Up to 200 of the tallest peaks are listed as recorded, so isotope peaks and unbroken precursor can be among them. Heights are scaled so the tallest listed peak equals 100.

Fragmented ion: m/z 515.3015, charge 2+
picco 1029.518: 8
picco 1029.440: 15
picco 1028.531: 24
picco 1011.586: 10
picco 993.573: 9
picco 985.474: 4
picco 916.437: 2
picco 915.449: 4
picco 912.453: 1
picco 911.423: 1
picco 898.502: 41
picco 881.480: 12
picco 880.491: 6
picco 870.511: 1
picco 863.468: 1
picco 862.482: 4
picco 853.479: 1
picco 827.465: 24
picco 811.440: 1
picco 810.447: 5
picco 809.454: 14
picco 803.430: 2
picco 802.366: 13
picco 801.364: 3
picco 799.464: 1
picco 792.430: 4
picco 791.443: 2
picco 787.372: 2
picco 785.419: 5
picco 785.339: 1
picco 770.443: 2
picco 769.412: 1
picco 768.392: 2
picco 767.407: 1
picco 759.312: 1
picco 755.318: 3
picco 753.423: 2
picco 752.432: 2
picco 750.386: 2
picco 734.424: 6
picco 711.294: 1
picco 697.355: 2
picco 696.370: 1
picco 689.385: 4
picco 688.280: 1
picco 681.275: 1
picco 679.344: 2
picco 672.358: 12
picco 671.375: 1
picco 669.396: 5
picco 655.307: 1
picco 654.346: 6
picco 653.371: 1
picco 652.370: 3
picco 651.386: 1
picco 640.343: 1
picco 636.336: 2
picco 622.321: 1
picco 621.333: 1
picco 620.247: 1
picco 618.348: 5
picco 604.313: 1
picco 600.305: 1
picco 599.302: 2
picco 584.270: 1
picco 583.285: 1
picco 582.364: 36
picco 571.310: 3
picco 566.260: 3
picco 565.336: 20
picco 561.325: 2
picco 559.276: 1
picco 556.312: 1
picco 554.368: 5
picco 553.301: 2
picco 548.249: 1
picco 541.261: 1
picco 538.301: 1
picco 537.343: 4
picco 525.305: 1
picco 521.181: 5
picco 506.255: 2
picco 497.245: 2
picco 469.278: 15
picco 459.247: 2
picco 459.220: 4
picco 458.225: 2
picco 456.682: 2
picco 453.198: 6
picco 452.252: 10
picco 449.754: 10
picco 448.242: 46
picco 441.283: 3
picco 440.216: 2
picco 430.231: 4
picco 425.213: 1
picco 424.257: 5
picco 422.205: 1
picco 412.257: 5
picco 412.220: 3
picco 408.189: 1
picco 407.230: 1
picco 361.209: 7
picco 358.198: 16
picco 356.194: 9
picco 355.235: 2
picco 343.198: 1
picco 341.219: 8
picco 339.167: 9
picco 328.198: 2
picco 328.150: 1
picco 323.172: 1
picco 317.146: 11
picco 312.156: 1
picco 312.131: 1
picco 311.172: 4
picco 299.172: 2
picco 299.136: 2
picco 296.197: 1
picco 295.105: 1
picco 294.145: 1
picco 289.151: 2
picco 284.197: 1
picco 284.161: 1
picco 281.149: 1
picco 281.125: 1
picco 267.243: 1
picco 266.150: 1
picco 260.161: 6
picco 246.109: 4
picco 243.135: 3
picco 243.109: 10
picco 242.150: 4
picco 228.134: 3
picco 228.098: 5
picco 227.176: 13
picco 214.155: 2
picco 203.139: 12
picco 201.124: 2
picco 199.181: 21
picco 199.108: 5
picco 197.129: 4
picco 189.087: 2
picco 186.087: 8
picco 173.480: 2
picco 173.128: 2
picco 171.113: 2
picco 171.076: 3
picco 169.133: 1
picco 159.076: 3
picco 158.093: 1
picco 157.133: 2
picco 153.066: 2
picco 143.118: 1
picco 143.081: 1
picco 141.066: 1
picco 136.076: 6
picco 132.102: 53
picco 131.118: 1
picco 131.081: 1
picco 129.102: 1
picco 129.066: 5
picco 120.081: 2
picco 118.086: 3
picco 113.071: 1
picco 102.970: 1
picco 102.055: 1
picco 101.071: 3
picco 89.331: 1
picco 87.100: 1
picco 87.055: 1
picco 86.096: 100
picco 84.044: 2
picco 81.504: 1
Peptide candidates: {"ILNAGLSTGAL": "almost certain"}
Modifications: none; Chemical formula: C45H80N12O15; Theoretical neutral mass: 1028.5866 Da; Mass error: +1.8 ppm; Bonds covered: 9 of 10; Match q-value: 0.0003; Protein match: Cadherin-11 (CDH11, P55287); Measured neutral mass: 1028.588 Da; Residues whose order the peaks leave open: none
Assignments: 86.10: Imm-L/I, 87.06: Imm-N, 87.10: Imm-L/I M+1, 101.07: int AG-CO, 129.07: int AG, 131.08: int TG-CO, 132.10: y1, 141.07: int TG-H2O, 143.12: int GL-CO, 158.09: int NA-CO, 159.08: int TG, 171.08: int ST-H2O, 171.11: int GL, 173.13: int LS-CO, 186.09: int NA, 189.09: int ST, 199.18: a2, 201.12: int LS, 203.14: y2, 227.18: b2, 228.10: int STG-H2O, 228.13: int LN, 242.15: y3-H2O, 243.11: int NAG, 246.11: int STG, 260.16: y3, 299.17: int LNA, 317.15: int STGA, 341.22: b3, 343.20: y4-H2O, 356.19: int LNAG, 361.21: y4, 412.26: b4, 430.23: y5-H2O, 441.28: a5, 448.24: y5, 452.25: b5-NH3, 469.28: b5, 554.37: a6, 561.33: y6, 565.34: b6-NH3, 582.36: b6, 618.35: y7, 651.39: b7-H2O, 652.37: b7-NH3, 653.37: b7-NH3 M+1, 669.40: b7, 671.38: y8-H2O, 689.39: y8, 752.43: b8-H2O, 753.42: b8-NH3, 770.44: b8, 785.42: y9-H2O, 799.46: a9, 803.43: y9, 809.45: b9-H2O, 827.47: b9, 870.51: a10, 880.49: b10-H2O, 881.48: b10-NH3, 898.50: b10

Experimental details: In terms of species, the sample is from Homo sapiens. Sample conditions: run type: fraction series; strain: SK-N-MC expressing HLA-A*02:01; material: cells; health: Ewing sarcoma; treatment: untreated; extract: HLA class I peptides (bb7.2 immunoprecipitation); fraction: 1. No protease was added before measurement. The peptides were measured on Orbitrap Fusion.